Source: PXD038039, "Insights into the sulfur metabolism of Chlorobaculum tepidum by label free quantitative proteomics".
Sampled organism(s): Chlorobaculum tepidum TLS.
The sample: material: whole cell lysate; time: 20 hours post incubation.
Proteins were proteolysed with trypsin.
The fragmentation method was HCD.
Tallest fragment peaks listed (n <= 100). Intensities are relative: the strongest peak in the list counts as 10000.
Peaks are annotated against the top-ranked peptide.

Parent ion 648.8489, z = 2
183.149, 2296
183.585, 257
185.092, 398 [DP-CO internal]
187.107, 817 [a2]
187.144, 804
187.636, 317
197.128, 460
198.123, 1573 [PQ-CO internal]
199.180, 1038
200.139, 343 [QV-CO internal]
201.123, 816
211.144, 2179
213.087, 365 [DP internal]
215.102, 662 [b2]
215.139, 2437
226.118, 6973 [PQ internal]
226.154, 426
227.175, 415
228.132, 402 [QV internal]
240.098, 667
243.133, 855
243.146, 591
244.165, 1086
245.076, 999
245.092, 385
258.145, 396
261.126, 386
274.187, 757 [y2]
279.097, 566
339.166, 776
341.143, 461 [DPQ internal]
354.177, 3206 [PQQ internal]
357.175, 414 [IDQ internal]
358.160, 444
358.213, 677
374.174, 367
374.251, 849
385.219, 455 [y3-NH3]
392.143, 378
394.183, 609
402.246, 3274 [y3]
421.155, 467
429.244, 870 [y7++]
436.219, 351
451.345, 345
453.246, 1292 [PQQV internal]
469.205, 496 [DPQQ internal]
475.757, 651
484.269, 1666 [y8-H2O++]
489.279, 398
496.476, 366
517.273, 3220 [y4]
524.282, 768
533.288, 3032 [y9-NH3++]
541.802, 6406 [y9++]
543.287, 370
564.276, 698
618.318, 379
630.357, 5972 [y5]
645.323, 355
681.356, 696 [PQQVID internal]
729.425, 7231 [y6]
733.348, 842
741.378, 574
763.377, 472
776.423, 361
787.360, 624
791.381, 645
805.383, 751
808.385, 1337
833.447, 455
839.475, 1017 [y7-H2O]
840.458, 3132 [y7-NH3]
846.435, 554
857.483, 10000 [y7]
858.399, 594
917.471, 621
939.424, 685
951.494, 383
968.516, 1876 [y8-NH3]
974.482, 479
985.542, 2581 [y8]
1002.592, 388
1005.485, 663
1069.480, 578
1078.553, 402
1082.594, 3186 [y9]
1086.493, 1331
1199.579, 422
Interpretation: VDPQQVIDQVR 99%
Matched intensity: 65% | Backbone bonds with an ion: 8 of 10 | Organism: Chlorobaculum tepidum | Measured neutral mass: 1295.683 Da | Residues the ladder does not order: V1-D2, V10-R11